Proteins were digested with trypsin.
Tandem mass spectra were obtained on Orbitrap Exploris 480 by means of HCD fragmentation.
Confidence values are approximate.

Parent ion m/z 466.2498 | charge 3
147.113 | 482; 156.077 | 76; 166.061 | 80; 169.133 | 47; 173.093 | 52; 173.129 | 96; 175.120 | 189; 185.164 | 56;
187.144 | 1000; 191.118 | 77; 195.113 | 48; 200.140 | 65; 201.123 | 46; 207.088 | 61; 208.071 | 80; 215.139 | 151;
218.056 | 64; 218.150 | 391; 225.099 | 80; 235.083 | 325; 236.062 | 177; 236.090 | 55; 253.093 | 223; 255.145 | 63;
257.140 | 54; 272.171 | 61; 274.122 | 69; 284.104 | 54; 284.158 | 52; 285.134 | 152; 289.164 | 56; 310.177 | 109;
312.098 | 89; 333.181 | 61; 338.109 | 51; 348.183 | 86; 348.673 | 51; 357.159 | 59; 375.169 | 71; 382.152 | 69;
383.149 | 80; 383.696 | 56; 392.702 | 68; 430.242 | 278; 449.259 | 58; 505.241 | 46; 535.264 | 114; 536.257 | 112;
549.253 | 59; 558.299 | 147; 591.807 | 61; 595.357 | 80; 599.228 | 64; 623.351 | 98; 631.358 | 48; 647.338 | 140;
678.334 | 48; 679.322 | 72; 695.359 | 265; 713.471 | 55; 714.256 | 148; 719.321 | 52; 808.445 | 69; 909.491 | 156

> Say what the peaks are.
m/z 175.12: y1 +R
m/z 430.24: y4 +PSA
m/z 558.30: y5 +Q
m/z 695.36: y6 +H
m/z 348.18: y6^2
m/z 808.45: y7 +I
m/z 909.49: y8 +T
m/z 535.26: y9^2 +C(+57.02)
m/z 591.81: y10^2 +I
m/z 215.14: b2 +TI
m/z 678.33: y6-NH3
m/z 187.14: a2
m/z 357.16: internal IC(+57.02)T-H2O
m/z 375.17: internal IC(+57.02)T

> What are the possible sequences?
TIIC(+57.02)TIHQPSAR
Probability: 0.99
Alternatives: none

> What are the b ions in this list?
b2.

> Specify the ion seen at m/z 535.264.
The signal at m/z 535.264 corresponds to y9^2, namely the last 9 residues (CTIHQPSAR), charge 2+.

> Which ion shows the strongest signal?
m/z 187.144 represents a2, namely the first 2 residues (TI), charge 1+, minus CO.

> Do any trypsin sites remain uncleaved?
No, none.